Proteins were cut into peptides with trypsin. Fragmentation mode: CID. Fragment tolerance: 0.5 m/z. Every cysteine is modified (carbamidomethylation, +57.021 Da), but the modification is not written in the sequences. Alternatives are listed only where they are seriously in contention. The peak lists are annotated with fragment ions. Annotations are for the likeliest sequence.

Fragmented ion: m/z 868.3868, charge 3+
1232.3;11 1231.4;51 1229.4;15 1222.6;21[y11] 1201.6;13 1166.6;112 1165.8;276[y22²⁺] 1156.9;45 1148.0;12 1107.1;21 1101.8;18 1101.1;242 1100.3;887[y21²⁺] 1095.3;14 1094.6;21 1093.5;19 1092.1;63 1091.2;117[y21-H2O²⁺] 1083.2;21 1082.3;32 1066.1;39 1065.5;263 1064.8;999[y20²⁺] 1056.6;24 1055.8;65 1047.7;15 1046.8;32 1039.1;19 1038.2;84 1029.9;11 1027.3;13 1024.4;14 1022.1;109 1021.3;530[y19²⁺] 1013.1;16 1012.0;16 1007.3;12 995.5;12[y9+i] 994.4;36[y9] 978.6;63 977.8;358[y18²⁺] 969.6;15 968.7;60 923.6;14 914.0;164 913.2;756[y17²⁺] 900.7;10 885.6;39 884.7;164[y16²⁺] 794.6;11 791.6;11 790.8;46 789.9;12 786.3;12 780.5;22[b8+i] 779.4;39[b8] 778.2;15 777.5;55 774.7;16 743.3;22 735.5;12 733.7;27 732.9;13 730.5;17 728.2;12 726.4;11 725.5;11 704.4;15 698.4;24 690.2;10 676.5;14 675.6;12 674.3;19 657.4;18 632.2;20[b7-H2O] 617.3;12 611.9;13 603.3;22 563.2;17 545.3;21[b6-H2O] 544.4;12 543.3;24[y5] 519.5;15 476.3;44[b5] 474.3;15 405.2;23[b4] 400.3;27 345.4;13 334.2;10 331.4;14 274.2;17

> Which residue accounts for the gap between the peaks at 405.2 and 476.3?
The gap is 71.1, which matches alanine (A), residue mass 71.0.

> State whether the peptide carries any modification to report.
No, none to report.

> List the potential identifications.
AAMMASSEGGMDIEEVAEHNPDAIK
Reliability: 0.99
Alternatives: nothing close

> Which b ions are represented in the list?
b4, b5 and b8.

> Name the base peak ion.
m/z 1064.8, ion y20²⁺, the last 20 residues (SSEGGMDIEEVAEHNPDAIK), charge 2+.

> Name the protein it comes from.
Succinate--CoA ligase [ADP-forming] subunit beta (sucC, Q6MGW1, Bdellovibrio bacteriovorus), residues 121 to 145.

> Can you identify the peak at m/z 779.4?
The ion b8 accounts for m/z 779.4: the first 8 residues (AAMMASSE), charge 1+.